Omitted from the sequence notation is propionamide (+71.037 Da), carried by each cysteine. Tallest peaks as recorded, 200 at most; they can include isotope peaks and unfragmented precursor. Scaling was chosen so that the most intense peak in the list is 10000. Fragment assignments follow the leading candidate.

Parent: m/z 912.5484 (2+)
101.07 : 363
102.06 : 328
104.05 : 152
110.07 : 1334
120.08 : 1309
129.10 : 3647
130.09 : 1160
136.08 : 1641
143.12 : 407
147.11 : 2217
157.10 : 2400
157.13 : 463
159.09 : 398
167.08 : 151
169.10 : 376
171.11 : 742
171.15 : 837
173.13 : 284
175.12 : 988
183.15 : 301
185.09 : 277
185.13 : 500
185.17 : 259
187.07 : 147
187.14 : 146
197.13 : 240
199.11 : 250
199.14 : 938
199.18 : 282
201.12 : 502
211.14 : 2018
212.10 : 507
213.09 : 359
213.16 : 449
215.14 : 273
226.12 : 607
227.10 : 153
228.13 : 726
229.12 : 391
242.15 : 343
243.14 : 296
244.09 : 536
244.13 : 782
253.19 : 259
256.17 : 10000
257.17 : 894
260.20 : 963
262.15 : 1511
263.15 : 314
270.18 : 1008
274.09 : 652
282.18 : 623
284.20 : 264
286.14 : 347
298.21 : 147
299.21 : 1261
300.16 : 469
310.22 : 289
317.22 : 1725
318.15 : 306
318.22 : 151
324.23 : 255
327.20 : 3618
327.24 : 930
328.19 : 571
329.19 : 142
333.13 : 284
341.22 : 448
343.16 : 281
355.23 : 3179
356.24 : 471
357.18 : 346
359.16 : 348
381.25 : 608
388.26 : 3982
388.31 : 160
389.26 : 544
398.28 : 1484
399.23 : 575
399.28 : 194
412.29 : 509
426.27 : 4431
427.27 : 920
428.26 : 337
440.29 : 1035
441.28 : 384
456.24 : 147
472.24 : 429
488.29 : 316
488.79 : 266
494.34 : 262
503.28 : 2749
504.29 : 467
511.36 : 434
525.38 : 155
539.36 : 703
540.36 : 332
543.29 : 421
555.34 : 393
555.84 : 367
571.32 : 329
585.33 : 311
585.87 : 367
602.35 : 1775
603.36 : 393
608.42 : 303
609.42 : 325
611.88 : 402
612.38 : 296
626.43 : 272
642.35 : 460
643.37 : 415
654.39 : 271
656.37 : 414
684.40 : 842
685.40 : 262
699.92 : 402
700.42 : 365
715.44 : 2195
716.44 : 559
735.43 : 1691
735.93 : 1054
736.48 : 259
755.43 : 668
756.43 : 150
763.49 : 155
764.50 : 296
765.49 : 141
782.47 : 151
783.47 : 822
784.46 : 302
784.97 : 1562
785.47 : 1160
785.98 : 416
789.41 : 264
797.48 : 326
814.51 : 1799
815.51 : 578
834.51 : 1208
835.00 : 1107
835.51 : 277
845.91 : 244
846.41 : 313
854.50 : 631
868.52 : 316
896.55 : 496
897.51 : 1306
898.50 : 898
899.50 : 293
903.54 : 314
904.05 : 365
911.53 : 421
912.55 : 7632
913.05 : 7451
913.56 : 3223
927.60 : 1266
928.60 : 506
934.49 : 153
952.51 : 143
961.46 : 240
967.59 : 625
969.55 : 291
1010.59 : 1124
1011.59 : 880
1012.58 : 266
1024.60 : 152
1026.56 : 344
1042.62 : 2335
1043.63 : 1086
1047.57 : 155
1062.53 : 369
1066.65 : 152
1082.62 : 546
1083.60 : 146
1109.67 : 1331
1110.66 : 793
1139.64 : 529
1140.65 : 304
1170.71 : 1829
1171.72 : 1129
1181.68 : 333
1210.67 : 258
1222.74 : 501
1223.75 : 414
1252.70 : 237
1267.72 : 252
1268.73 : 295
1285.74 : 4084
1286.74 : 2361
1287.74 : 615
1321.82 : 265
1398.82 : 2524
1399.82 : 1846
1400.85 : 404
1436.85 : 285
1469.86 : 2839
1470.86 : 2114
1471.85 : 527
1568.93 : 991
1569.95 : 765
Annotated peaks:
m/z 147.11: y1
m/z 260.20: y2
m/z 317.22: y3
m/z 388.26: y4
m/z 503.28: y5
m/z 602.35: y6
m/z 715.44: y7
m/z 814.51: y8
m/z 927.60: y9
m/z 1042.62: y10
m/z 1170.71: y11
m/z 585.87: y11++
m/z 1285.74: y12
m/z 643.37: y12++
m/z 1398.82: y13
m/z 699.92: y13++
m/z 1469.86: y14
m/z 735.43: y14++
m/z 1568.93: y15
m/z 784.97: y15++
m/z 834.51: y16++
m/z 157.10: b2
m/z 256.17: b3
m/z 355.23: b4
m/z 426.27: b5
m/z 539.36: b6
m/z 654.39: b7
m/z 782.47: b8
m/z 897.51: b9
m/z 1010.59: b10
m/z 1109.67: b11
m/z 555.34: b11++
m/z 1222.74: b12
m/z 611.88: b12++
m/z 1321.82: b13
m/z 1436.85: b14
m/z 130.09: y1-NH3
m/z 299.21: y3-H2O
m/z 585.33: y6-NH3
m/z 797.48: y8-NH3
m/z 1024.60: y10-H2O
m/z 1267.72: y12-H2O
m/z 129.10: a2
m/z 327.24: a4
m/z 398.28: a5
m/z 511.36: a6
m/z 903.54: precursor-H2O++
m/z 912.55: precursor++
m/z 143.12: int VA-CO
m/z 157.13: int AI-CO
m/z 171.11: int VA
m/z 171.15: int VV-CO
m/z 185.13: int AI
m/z 185.17: int IV-CO
m/z 187.07: int DA
m/z 199.14: int VV
m/z 201.12: int ID-CO
m/z 213.16: int IV
m/z 229.12: int ID
m/z 242.15: int AGL
m/z 244.09: int DAG
m/z 244.13: int DK
m/z 270.18: int VVA
m/z 284.20: int VAI
m/z 286.14: int VDA
m/z 298.21: int VVV
m/z 300.16: int AID
m/z 343.16: int VDAG
m/z 357.18: int DAGL
m/z 399.23: int VAID
m/z 472.24: int IDKD
m/z 257.17: b3 M+1
m/z 318.22: y3 M+1
m/z 356.24: b4 M+1
m/z 389.26: y4 M+1
m/z 399.28: a5 M+1
m/z 427.27: b5 M+1
m/z 504.29: y5 M+1
m/z 540.36: b6 M+1
m/z 555.84: b11++ M+1
m/z 612.38: b12++ M+1
m/z 700.42: y13++ M+1
m/z 716.44: y7 M+1
m/z 735.93: y14++ M+1
m/z 785.47: y15++ M+1
m/z 785.98: y15++ M+2
m/z 815.51: y8 M+1
m/z 835.00: y16++ M+1
m/z 898.50: b9 M+1
m/z 904.05: precursor-H2O++ M+1
m/z 913.05: precursor++ M+1
m/z 928.60: y9 M+1
m/z 1011.59: b10 M+1
m/z 1043.63: y10 M+1
m/z 1110.66: b11 M+1
m/z 1171.72: y11 M+1
m/z 1223.75: b12 M+1
m/z 1286.74: y12 M+1
m/z 1287.74: y12 M+2
m/z 1399.82: y13 M+1
m/z 1470.86: y14 M+1
m/z 1471.85: y14 M+2
ID: GVVVAIDKDIVLVDAGLK
Estimated confidence: 0.99
Modifications: none
Chemical formula: C83H146N20O25
Cleavages seen: 16 of 17
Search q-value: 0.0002

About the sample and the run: The proteins were cleaved with trypsin. Data acquired on Q Exactive.